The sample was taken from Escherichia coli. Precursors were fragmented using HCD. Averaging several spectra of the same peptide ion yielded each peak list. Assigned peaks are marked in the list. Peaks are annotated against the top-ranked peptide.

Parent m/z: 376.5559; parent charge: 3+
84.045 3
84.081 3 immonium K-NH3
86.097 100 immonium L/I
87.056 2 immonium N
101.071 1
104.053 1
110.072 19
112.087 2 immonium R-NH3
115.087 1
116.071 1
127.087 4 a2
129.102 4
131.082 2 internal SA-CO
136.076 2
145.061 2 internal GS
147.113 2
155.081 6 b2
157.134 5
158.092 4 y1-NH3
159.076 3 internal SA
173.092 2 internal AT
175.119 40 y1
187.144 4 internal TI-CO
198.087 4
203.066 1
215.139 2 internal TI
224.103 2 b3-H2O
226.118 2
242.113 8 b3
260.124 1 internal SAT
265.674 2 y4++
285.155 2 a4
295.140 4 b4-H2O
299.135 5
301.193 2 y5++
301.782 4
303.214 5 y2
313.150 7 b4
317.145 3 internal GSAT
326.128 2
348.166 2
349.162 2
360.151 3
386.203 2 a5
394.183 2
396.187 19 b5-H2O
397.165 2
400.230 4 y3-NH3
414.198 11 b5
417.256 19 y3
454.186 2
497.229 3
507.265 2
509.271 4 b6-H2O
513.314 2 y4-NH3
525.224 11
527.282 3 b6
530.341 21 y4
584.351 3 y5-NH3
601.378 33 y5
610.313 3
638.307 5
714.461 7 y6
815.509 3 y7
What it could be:
1) PGSATIALNKR [0.99]
Modified residues: none
Chemical formula: C48H86N16O15
Backbone bonds with an ion: 9 of 10
Protein match: SsrA-binding protein (smpB, P0A832)
Protein positions: 9-19
Organism: Escherichia coli